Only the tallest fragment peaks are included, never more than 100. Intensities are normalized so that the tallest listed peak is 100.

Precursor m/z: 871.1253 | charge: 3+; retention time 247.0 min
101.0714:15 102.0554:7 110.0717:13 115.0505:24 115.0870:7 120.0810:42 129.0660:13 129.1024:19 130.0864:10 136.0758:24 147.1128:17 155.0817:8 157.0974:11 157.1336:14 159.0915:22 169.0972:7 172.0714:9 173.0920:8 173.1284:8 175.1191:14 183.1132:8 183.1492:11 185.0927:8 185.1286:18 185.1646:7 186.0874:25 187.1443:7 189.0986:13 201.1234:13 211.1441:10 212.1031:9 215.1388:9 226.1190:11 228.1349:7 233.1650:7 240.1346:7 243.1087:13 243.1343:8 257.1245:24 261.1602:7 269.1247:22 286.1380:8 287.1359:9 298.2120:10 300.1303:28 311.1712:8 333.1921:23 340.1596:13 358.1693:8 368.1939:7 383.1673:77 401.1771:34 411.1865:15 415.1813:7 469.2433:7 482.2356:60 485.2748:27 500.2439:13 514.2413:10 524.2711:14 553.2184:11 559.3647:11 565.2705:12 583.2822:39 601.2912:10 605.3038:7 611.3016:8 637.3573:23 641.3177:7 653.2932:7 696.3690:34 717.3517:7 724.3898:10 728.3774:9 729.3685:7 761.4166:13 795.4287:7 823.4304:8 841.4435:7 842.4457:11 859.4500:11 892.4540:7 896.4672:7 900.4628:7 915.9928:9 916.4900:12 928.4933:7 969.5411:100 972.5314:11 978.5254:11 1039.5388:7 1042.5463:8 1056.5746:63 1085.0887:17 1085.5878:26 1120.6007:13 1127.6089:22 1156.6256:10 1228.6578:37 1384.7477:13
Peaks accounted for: 147.11 y1 +K, 333.19 y2 +W, 559.36 y4 +LI, 969.54 y8, 485.27 y8^2+, 1056.57 y9 +S, 1127.61 y10 +A, 1228.66 y11 +T, 1384.75 y13 +GV, 1156.63 y22^2+, 115.05 b1 +[Carbamyl]-A, 172.07 b2 +G, 300.13 b3 +Q, 401.18 b4 +T, 500.24 b5 +V, 601.29 b6 +T, 900.46 b8 +IW, 129.10 y1-H2O, 130.09 y1-NH3, 1039.54 y9-NH3, 383.17 b4-H2O, 482.24 b5-H2O, 583.28 b6-H2O, 696.37 b7-H2O, 129.07 int AG, 155.08 int TA-H2O, 157.10 int GV, 173.09 int TA, 173.13 int TV-CO, 183.11 int TV-H2O, 185.09 int SP, 186.09 int GQ, 187.14 int TI-CO, 201.12 int TV, 215.14 int TI, 228.13 int AGV, 243.11 int NAG, 257.12 int AAN, 269.12 int GQT-H2O, 287.14 int GQT, 411.19 int PPTD, 524.27 int PPTDL, 637.36 int PPTDLI, 101.07 immonium Q, 159.09 immonium W
Candidates, best first:
  [Carbamyl]-AGQTVTIWAANAGVTASPPTDLIWK (confidence 99%)
Error: +3.8 ppm; Matched intensity: 62%; Bonds covered: 15 of 24; From protein: Lamin-B1 (LMNB1, P20700); Organism: Homo sapiens; Observed mass: 2610.354 Da; Residues the ladder does not order: I7-W8, A9-A12, G13-V14, P18-D21

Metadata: The sample was taken from Homo sapiens. Conditions of this sample: material: cell line; strain: SNU119. Digestion was done with trypsin. Fragmentation used: HCD.